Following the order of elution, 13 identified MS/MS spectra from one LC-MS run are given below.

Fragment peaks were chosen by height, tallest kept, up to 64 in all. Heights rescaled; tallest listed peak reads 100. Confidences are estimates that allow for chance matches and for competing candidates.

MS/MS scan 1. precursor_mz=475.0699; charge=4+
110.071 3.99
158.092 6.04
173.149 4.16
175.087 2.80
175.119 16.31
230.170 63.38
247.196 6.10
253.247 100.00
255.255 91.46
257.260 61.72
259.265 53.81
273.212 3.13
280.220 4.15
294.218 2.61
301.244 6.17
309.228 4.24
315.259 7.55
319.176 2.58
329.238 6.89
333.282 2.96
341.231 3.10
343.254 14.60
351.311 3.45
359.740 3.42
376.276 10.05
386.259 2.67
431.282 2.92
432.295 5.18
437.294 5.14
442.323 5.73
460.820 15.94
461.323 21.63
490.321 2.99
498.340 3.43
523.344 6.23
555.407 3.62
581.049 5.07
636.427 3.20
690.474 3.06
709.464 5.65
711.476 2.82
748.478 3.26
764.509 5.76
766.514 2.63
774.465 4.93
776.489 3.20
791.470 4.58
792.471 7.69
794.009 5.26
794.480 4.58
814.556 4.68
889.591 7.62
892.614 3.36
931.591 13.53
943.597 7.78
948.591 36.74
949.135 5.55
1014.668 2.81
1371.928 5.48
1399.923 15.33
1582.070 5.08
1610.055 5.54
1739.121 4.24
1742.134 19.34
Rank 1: (tmt)-K(tmt)VQEVK(tmt)PLIR [90%]
Mods: a TMT 6/10/11-plex tag on the N-terminus, a TMT 6/10/11-plex tag on K1 and a TMT 6/10/11-plex tag on K6 | Protein's organism: Pisum sativum | Stretches of unproven order: V2-Q3, V5-K6, P7-L8
What each peak is: 175.119 (y1), 498.340 (y4), 294.218 (b1(2+)), 814.556 (b3), 943.597 (b4), 1399.923 (b6), 1610.055 (b8), 158.092 (y1-17), 1371.928 (a6), 1582.070 (a8), 949.135 (parent(2+)), 230.170 (intact tag)

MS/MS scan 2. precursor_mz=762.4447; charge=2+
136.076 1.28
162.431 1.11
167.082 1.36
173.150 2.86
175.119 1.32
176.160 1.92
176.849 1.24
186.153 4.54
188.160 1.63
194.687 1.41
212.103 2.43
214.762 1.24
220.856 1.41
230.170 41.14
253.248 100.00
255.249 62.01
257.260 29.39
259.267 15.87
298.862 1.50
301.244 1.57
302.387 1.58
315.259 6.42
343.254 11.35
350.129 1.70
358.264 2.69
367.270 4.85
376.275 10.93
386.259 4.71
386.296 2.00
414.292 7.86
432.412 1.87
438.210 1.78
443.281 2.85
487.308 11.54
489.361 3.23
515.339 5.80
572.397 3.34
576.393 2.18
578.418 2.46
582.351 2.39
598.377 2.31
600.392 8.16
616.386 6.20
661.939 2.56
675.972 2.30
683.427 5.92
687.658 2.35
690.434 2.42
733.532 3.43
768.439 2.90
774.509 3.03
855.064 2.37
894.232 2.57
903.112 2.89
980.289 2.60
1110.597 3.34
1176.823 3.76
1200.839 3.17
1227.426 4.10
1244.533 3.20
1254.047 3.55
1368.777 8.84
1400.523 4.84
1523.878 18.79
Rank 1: (tmt)-LATTMSNSLK(tmt) [90%]
Mods: a TMT 6/10/11-plex tag on the N-terminus and a TMT 6/10/11-plex tag on K10 | Protein's organism: Pisum sativum | Stretches of unproven order: M5-S6
What each peak is: 376.275 (y1), 489.361 (y2), 576.393 (y3), 690.434 (y4), 1110.597 (y8), 343.254 (b1), 414.292 (b2), 515.339 (b3), 616.386 (b4), 358.264 (y1-18), 598.377 (b4-18), 315.259 (a1), 386.296 (a2), 1523.878 (parent), 230.170 (intact tag)

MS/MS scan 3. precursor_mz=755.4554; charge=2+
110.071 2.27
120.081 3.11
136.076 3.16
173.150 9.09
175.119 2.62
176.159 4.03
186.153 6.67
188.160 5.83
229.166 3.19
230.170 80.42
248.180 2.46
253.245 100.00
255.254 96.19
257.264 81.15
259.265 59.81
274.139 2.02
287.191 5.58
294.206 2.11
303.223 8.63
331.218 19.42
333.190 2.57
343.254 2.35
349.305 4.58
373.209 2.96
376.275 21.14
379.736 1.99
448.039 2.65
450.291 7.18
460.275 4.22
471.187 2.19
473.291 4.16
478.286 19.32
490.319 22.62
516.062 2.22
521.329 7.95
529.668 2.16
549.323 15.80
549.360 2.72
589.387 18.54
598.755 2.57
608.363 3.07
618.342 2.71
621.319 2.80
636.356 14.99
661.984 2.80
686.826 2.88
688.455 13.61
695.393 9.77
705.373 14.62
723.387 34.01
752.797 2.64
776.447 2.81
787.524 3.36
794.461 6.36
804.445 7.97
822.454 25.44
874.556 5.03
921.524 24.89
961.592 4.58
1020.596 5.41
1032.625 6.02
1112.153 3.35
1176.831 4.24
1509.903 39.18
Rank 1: (tmt)-TFASSVVVNK(tmt) [99%]
Mods: a TMT 6/10/11-plex tag on the N-terminus and a TMT 6/10/11-plex tag on K10 | Protein's organism: Pisum sativum | Stretches of unproven order: none
What each peak is: 376.275 (y1), 490.319 (y2), 589.387 (y3), 688.455 (y4), 787.524 (y5), 874.556 (y6), 961.592 (y7), 1032.625 (y8), 331.218 (b1), 478.286 (b2), 549.323 (b3), 636.356 (b4), 723.387 (b5), 822.454 (b6), 921.524 (b7), 1020.596 (b8), 473.291 (y2-17), 460.275 (b2-18), 618.342 (b4-18), 705.373 (b5-18), 804.445 (b6-18), 303.223 (a1), 450.291 (a2), 521.329 (a3), 608.363 (a4), 695.393 (a5), 794.461 (a6), 1509.903 (parent), 274.139 (internal-SSV), 373.209 (internal-SSVV), 120.081 (immonium F), 230.170 (intact tag)

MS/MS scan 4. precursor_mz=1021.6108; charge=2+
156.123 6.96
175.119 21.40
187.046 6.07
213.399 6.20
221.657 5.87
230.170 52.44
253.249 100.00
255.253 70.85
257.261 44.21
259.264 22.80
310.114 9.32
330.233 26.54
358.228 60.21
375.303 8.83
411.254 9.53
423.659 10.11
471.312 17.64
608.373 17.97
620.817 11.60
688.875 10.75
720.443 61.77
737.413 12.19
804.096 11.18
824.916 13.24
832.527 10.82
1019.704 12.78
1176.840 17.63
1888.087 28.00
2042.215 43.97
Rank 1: (tmt)-QIHEIK(tmt)DFLLTAR [99%]
Mods: a TMT 6/10/11-plex tag on the N-terminus and a TMT 6/10/11-plex tag on K6 | Protein's organism: Pisum sativum | Stretches of unproven order: I5-D7, F8-A12
What each peak is: 175.119 (y1), 720.443 (y6), 358.228 (b1), 471.312 (b2), 608.373 (b3), 737.413 (b4), 330.233 (a1), 2042.215 (parent), 230.170 (intact tag)

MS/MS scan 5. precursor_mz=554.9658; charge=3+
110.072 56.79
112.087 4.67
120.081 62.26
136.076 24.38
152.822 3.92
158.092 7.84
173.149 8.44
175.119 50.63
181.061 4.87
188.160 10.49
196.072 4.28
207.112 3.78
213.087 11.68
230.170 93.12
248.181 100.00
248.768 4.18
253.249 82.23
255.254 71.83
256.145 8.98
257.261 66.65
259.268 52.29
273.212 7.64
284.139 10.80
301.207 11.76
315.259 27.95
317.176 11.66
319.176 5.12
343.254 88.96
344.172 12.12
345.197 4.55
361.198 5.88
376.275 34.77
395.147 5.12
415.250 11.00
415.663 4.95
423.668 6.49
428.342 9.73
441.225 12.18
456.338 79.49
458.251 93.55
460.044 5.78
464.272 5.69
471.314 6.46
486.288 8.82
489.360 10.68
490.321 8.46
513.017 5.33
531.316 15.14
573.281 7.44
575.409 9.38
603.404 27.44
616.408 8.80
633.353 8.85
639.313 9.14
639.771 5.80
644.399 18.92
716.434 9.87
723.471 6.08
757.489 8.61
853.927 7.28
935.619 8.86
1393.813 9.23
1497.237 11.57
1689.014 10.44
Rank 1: (tmt)-IIFTNGSQDPWR [99%]
Mods: a TMT 6/10/11-plex tag on the N-terminus | Protein's organism: Pisum sativum | Stretches of unproven order: T4-Q8
What each peak is: 175.119 (y1), 361.198 (y2), 458.251 (y3), 573.281 (y4), 343.254 (b1), 456.338 (b2), 603.404 (b3), 158.092 (y1-17), 344.172 (y2-17), 441.225 (y3-17), 315.259 (a1), 428.342 (a2), 575.409 (a3), 112.087 (immonium R-17), 120.081 (immonium F), 230.170 (intact tag)

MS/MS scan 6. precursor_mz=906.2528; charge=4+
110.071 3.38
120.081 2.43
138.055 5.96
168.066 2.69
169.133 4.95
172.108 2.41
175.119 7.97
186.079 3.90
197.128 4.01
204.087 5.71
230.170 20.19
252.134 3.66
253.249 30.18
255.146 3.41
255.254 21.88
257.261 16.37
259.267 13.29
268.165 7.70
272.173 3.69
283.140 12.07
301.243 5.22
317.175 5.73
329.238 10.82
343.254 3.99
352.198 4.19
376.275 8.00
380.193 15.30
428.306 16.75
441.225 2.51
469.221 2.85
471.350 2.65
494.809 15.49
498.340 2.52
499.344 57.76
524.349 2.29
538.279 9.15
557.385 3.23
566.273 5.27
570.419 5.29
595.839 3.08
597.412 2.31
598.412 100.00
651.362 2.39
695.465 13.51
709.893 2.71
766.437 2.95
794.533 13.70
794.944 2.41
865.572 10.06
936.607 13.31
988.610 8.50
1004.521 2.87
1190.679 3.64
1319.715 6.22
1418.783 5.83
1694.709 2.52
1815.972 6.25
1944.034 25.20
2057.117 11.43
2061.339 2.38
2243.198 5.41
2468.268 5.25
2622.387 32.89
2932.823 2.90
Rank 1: (tmt)-VVAVPVAAPPGQWIGAGGSM(ox)IVESDK(tmt)QTGAVR [90%]
Mods: a TMT 6/10/11-plex tag on the N-terminus, oxidation on M20 and a TMT 6/10/11-plex tag on K26 | Protein's organism: Pisum sativum | Stretches of unproven order: P9-I14, G15-M20, S24-D25, K26-V31
What each peak is: 175.119 (y1), 988.610 (y7), 494.809 (y7(2+)), 1190.679 (y9), 595.839 (y9(2+)), 1319.715 (y10), 1418.783 (y11), 709.893 (y11(2+)), 766.437 (y12(2+)), 1004.521 (y18(2+)), 329.238 (b1), 428.306 (b2), 499.344 (b3), 598.412 (b4), 695.465 (b5), 794.533 (b6), 865.572 (b7), 936.607 (b8), 1815.972 (y16-64), 1944.034 (y18-64), 2057.117 (y19-64), 2243.198 (y20-64), 2622.387 (y24-64), 301.243 (a1), 471.350 (a3), 570.419 (a4), 169.133 (internal-VP-28), 197.128 (internal-VP), 252.134 (internal-PPG), 268.165 (internal-AVP), 283.140 (internal-PGQ), 380.193 (internal-PPGQ), 469.221 (internal-PGQW), 566.273 (internal-PPGQW), 230.170 (intact tag)

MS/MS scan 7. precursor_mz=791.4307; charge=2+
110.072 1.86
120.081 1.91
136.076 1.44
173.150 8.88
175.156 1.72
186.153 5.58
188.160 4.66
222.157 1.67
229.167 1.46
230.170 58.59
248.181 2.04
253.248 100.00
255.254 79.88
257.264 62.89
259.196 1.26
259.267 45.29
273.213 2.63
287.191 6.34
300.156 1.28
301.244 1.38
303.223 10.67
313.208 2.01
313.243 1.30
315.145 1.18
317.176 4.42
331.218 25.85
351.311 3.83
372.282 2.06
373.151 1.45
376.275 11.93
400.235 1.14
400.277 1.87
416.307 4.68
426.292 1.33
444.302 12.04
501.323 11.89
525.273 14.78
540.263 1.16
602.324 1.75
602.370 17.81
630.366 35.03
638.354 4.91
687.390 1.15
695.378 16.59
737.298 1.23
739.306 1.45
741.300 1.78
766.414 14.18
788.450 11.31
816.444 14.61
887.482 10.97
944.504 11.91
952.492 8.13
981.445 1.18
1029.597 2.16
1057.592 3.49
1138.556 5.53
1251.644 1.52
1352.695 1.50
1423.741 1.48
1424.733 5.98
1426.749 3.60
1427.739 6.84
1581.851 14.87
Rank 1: [+229.1629]-TLGEWAGLC[+45.9877]K[+229.1629] [90%]
What each peak is: 376.275 (y1), 525.273 (y2), 638.354 (y3), 695.378 (y4), 766.414 (y5), 952.492 (y6), 1138.556 (y8), 1251.644 (y9), 331.218 (b1), 444.302 (b2), 501.323 (b3), 630.366 (b4), 816.444 (b5), 887.482 (b6), 944.504 (b7), 1057.592 (b8), 426.292 (b2-18), 303.223 (a1), 416.307 (a2), 602.370 (a4), 788.450 (a5), 1029.597 (a8), 1581.851 (parent), 300.156 (internal-LGE), 315.145 (internal-WAG), 373.151 (internal-GEW), 230.170 (intact tag)

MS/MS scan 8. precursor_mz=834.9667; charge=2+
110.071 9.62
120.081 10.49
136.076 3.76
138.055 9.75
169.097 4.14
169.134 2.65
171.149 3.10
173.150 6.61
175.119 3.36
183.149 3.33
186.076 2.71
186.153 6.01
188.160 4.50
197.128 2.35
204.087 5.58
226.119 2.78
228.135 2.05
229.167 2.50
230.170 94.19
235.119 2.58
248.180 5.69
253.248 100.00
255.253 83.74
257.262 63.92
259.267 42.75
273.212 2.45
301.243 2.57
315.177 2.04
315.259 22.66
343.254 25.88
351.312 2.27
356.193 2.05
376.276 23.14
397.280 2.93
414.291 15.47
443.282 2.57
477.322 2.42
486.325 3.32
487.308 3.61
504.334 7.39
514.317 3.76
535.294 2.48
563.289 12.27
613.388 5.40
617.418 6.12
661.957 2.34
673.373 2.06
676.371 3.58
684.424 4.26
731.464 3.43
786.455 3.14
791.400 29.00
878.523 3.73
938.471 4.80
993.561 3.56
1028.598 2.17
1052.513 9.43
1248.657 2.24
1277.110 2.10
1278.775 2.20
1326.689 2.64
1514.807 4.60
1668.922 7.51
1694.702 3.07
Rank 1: [+229.1629]-IAC[+45.9877]LDFNLQK[+229.1629] [90%]
What each peak is: 376.276 (y1), 504.334 (y2), 617.418 (y3), 731.464 (y4), 878.523 (y5), 993.561 (y6), 1326.689 (y9), 343.254 (b1), 414.291 (b2), 563.289 (b3), 676.371 (b4), 791.400 (b5), 938.471 (b6), 1052.513 (b7), 486.325 (y2-18), 487.308 (y2-17), 315.259 (a1), 535.294 (a3), 1668.922 (parent), 356.193 (internal-NLQ), 120.081 (immonium F), 230.170 (intact tag)

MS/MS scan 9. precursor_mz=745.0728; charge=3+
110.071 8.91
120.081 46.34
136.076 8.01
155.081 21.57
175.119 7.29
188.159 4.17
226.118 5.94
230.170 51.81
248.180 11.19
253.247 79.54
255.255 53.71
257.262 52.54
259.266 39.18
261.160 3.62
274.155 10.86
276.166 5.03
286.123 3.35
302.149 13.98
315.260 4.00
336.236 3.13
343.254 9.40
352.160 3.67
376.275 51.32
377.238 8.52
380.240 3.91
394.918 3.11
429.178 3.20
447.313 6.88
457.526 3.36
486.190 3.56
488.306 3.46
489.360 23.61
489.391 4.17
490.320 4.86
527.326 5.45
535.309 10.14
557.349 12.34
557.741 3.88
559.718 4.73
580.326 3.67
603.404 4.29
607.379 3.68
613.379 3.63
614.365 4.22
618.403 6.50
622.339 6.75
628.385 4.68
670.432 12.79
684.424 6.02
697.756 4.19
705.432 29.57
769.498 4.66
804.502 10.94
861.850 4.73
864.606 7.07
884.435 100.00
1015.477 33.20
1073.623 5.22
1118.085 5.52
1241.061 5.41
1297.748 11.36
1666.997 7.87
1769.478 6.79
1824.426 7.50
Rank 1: (tmt)-FSASFDMPGFLVSELK(tmt) [99%]
Mods: a TMT 6/10/11-plex tag on the N-terminus and a TMT 6/10/11-plex tag on K16 | Protein's organism: Pisum sativum | Stretches of unproven order: S2-A3, F5-D6, P8-L11
What each peak is: 376.275 (y1), 489.360 (y2), 618.403 (y3), 705.432 (y4), 804.502 (y5), 377.238 (b1), 535.309 (b3), 622.339 (b4), 884.435 (b6), 1015.477 (b7), 286.123 (internal-MPG), 302.149 (internal-PGF), 120.081 (immonium F), 230.170 (intact tag)

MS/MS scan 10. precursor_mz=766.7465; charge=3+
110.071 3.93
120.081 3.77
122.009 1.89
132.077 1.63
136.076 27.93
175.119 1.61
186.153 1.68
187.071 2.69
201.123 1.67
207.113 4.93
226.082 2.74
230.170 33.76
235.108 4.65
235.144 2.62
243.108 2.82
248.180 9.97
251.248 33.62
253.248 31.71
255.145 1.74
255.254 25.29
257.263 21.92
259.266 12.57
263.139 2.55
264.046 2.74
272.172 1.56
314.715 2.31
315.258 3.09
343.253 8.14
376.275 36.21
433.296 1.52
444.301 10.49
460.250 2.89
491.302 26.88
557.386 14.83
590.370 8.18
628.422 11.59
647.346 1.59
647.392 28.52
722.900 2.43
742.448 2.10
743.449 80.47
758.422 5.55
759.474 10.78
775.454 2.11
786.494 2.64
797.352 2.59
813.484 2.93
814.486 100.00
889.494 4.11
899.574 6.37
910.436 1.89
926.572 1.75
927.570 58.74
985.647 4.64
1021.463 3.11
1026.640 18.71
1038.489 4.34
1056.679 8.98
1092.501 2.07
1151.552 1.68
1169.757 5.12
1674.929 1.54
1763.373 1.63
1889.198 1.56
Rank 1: [+229.1629]-LTLADALVYAC[+45.9877]NQGVDK[+229.1629] [90%]
Protein's organism: Pisum sativum
What each peak is: 376.275 (y1), 491.302 (y2), 590.370 (y3), 647.392 (y4), 775.454 (y5), 889.494 (y6), 1038.489 (y7), 343.253 (b1), 444.301 (b2), 557.386 (b3), 628.422 (b4), 743.449 (b5), 814.486 (b6), 927.570 (b7), 1026.640 (b8), 758.422 (y5-17), 1021.463 (y7-17), 1092.501 (y8-17), 315.258 (a1), 786.494 (a6), 899.574 (a7), 187.071 (internal-AD), 207.113 (internal-YA-28), 235.108 (internal-YA), 235.144 (internal-VY-28), 243.108 (internal-NQ), 263.139 (internal-VY), 264.046 (internal-C[+45.9877]N), 136.076 (immonium Y), 230.170 (intact tag)

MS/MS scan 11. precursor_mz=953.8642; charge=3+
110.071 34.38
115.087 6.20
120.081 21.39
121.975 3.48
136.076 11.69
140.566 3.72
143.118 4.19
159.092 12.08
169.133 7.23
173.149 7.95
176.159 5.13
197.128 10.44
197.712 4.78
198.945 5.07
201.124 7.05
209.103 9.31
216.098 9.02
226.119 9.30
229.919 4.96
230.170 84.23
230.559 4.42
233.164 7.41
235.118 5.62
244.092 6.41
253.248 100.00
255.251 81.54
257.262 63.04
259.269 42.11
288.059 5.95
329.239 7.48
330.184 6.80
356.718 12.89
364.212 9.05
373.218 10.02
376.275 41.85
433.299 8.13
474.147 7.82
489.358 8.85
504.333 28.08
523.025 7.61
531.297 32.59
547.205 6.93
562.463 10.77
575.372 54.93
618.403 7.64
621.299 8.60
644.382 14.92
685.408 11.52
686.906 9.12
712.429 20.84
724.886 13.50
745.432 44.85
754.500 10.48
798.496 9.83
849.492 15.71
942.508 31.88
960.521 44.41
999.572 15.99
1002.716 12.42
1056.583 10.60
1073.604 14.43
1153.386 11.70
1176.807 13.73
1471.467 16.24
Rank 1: (tmt)-VSDLTSQINNFLADISSLHAQK(tmt) [99%]
Mods: a TMT 6/10/11-plex tag on the N-terminus and a TMT 6/10/11-plex tag on K22 | Protein's organism: Pisum sativum | Stretches of unproven order: S2-D3, S6-Q7, N9-I15, S16-L18
What each peak is: 376.275 (y1), 504.333 (y2), 575.372 (y3), 712.429 (y4), 356.718 (y4(2+)), 999.572 (y7), 329.239 (b1), 531.297 (b3), 644.382 (b4), 745.432 (b5), 960.521 (b7), 1073.604 (b8), 942.508 (b7-18), 1056.583 (b8-17), 110.071 (immonium H), 120.081 (immonium F), 230.170 (intact tag)

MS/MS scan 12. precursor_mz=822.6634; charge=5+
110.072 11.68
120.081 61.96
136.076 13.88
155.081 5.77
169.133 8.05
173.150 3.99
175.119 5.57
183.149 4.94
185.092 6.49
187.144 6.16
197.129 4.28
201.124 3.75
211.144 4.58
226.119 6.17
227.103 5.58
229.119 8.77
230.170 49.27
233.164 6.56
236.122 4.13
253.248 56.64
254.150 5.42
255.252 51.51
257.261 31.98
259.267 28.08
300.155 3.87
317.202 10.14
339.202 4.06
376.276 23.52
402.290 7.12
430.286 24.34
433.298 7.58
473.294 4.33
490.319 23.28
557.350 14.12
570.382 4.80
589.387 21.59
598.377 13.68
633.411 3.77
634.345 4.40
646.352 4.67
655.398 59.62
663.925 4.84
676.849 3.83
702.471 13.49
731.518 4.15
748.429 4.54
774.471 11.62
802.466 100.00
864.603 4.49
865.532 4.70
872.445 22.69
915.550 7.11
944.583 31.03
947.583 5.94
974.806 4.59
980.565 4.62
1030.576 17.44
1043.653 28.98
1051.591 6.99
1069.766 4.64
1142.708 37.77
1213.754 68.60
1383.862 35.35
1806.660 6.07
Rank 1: (tmt)-ELK(tmt)DVVAIGIGGSFLGPLFVHTALQTDPEAIESAR [90%]
Mods: a TMT 6/10/11-plex tag on the N-terminus and a TMT 6/10/11-plex tag on K3 | Protein's organism: Pisum sativum | Stretches of unproven order: E1-D4, I10-D27, P28-E29, A30-A34
What each peak is: 175.119 (y1), 646.352 (y6), 872.445 (y8), 944.583 (b4), 1043.653 (b5), 1142.708 (b6), 1213.754 (b7), 663.925 (b8(2+)), 1383.862 (b9), 598.377 (b7-18(2+)), 110.072 (immonium H), 120.081 (immonium F), 230.170 (intact tag)

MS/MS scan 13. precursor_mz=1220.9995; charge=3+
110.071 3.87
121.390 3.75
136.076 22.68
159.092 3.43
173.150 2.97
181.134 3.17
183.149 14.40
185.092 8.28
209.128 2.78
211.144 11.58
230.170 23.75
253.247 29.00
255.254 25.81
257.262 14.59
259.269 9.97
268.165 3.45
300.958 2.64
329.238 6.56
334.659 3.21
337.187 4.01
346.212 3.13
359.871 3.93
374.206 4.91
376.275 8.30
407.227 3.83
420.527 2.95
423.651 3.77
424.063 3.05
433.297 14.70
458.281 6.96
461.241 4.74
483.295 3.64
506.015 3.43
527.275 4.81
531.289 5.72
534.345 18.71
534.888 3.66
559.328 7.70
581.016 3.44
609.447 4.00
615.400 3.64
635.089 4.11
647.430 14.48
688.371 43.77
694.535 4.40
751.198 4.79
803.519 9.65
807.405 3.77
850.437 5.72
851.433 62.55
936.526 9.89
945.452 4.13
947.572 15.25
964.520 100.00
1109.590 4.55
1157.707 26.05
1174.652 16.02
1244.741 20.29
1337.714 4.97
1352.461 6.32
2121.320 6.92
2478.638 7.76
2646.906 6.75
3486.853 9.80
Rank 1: (tmt)-VETEYLPLYSTYGLGLTTWSPLGSGVLTGK(tmt) [99%]
Mods: a TMT 6/10/11-plex tag on the N-terminus and a TMT 6/10/11-plex tag on K30 | Protein's organism: Pisum sativum | Stretches of unproven order: P7-L8, S10-W19, P21-L22, G23-S24, G25-V26
What each peak is: 376.275 (y1), 433.297 (y2), 534.345 (y3), 647.430 (y4), 803.519 (y6), 947.572 (y8), 1157.707 (y10), 1244.741 (y11), 329.238 (b1), 458.281 (b2), 559.328 (b3), 688.371 (b4), 851.433 (b5), 964.520 (b6), 1174.652 (b8), 1337.714 (b9), 936.526 (a6), 183.149 (internal-LP-28), 185.092 (internal-SP), 211.144 (internal-LP), 268.165 (internal-PLG), 374.206 (internal-YLP), 461.241 (internal-PLYS), 136.076 (immonium Y), 159.092 (immonium W), 230.170 (intact tag)

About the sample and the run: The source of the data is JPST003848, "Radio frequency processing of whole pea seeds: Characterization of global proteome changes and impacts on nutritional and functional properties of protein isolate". The sample analysed here came from Lathyrus oleraceus subsp. oleraceus. Recorded for this sample: material: seed protein isolate. Cleaved with trypsin. Acquisition instrument: Q Exactive.